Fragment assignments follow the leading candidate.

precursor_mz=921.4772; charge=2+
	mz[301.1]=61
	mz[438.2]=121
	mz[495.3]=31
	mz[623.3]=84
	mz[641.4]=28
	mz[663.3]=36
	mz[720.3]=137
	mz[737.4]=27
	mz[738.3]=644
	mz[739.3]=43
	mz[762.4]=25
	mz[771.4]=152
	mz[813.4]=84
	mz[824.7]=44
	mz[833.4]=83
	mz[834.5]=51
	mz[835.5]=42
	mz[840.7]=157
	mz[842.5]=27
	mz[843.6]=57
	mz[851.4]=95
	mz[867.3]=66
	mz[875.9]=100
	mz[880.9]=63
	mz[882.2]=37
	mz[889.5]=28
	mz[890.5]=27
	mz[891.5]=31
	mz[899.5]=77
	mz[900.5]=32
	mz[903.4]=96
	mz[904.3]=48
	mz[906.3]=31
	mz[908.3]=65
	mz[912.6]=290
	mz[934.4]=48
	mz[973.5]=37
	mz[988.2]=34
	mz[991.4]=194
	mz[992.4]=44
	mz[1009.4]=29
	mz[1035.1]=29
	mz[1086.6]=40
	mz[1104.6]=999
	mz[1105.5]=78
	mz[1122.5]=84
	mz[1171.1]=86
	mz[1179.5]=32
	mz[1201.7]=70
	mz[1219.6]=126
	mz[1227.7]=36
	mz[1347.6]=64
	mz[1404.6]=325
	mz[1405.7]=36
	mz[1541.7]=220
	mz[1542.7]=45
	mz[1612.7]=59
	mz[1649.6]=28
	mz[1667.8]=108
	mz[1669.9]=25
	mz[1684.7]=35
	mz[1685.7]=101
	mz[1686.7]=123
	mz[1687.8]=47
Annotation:
y5 663.3
y8 +TLG 934.4
y9 +G 991.4
y10 +L 1104.6
y11 +D 1219.6
y12 +Q 1347.6
y13 +G 1404.6
y14 +H 1541.7
y14^2 771.4
b1 +[+229.1629]-A 301.1
b2 +H 438.2
b3 +G 495.3
b4 +Q 623.3
b5 +D 738.3
b6 +L 851.4
b7 +G 908.3
b8 +T 1009.4
b9 +L 1122.5
b10 +G 1179.5
b14 1667.8
y9-18 973.5
y10-18 1086.6
b7-17 891.5
y6 or b5-18 720.3
y7 or b6-18 833.4
precursor-18^2 912.6
b5+i 739.3
y13+i 1405.7
y14+i 1542.7
Putative peptide: [+229.1629]-AHGQDLGTLGSC[+57.0215]LQR
Estimated confidence: 0.99
PTMs: a TMT 6/10/11-plex tag on the N-terminus and carbamidomethylation on C12; Chemical formula: C73[13C]4H129N24[15N]O25S; Precursor error: -1.0 ppm; Precursor neutral mass: 1840.940 Da

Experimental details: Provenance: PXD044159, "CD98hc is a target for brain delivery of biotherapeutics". Biological source: Homo sapiens. Proteolysis was carried out with trypsin. MS instrument: Orbitrap Fusion | fragmentation: CID. Fragments were measured at unit resolution, so match them within 0.5 m/z.